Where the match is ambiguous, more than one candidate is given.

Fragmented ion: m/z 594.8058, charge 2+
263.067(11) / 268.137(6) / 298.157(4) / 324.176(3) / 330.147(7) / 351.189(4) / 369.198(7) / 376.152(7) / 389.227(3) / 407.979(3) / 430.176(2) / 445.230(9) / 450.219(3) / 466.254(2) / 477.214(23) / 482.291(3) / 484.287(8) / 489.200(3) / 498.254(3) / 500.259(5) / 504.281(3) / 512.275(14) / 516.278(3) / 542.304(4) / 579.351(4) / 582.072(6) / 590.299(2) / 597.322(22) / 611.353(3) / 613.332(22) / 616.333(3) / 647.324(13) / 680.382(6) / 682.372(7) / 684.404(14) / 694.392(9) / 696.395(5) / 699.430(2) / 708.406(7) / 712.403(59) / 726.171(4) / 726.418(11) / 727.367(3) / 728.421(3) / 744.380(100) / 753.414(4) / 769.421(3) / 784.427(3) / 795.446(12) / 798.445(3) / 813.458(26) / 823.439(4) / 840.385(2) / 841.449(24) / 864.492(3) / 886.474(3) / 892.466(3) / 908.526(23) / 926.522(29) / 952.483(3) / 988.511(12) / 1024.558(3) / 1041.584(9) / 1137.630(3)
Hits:
  VTPFPGITIDE (0.99)
Chemical formula: C55H85N11O18 | Calculated mass: 1187.6074 Da | Matched intensity: 60% | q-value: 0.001 | Protein: Dihydrolipoyl dehydrogenase, mitochondrial (dld-1, O17953) | Protein positions: 173-183 | Stretches of unproven order: V1-T2, P3-F4, D10-E11
Annotated peaks:
477.214,y4
542.304,b5
590.299,y5
597.322,int PGITID
613.332,int PFPGIT
647.324,y6
684.404,a7
694.392,b7-H2O
712.403,b7
744.380,y7
795.446,b8-H2O
813.458,b8
908.526,b9-H2O
926.522,b9
988.511,y9

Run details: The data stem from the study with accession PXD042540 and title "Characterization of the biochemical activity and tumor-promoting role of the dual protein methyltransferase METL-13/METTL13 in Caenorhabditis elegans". This sample is of Caenorhabditis elegans origin. The study tests whether the C. elegans METTL13 ortholog METL-13 methylates elongation factor EEF-1A at the N-terminal G2 and at K55, as the human enzyme does. EEF-1A was enriched from wild-type and metl-13(tm6870) mutant worm extracts, and its methylation was measured by LC-MS/MS. Mixed-stage worm extracts; EEF-1A enriched on strong cation exchange spin columns, gel band (~50 kDa) excised, in-gel chymotrypsin or Glu-C digestion, C18 desalting; nanoLC-MS/MS on Q Exactive or timsTOF Pro. Cleaved with Glu-C.